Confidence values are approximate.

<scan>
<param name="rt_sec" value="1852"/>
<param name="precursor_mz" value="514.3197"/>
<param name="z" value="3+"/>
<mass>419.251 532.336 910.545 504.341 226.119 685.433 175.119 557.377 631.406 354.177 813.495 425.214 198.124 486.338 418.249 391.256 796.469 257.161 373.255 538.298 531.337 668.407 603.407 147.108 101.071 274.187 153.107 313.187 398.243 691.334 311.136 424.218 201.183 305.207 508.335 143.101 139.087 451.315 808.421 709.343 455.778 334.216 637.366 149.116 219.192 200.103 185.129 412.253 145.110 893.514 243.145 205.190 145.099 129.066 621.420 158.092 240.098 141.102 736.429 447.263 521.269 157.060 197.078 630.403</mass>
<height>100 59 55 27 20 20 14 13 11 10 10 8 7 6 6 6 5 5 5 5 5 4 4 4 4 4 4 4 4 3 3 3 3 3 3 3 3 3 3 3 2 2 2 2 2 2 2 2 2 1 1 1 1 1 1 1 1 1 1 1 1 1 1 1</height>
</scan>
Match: [iTRAQ8plex]-NLVPQQALVVR
Estimated confidence: secure, 99%
PTMs: an iTRAQ 8-plex tag on the N-terminus
Monoisotopic mass: 1539.9404 Da
Intensity explained: 84%
Observed mass: 1539.937 Da
Interpreted peaks: 175.119 (y1), 274.187 (y2), 373.255 (y3), 486.338 (y4), 557.377 (y5), 685.433 (y6), 813.495 (y7), 910.545 (y8), 455.778 (y8(2+)), 419.251 (b1), 532.336 (b2), 631.406 (b3), 158.092 (y1-17), 257.161 (y2-17), 668.407 (y6-17), 796.469 (y7-17), 893.514 (y8-17), 447.263 (y8-17(2+)), 391.256 (a1), 504.341 (a2), 603.407 (a3), 185.129 (int AL), 198.124 (int PQ-28), 200.103 (int QA), 226.119 (int PQ), 313.187 (int QAL), 354.177 (int PQQ), 412.253 (int QALV), 425.214 (int PQQA), 538.298 (int PQQAL), 637.366 (int PQQALV), 101.071 (Q immonium)

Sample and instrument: Cleavage enzyme: trypsin. The instrument used was Q Exactive.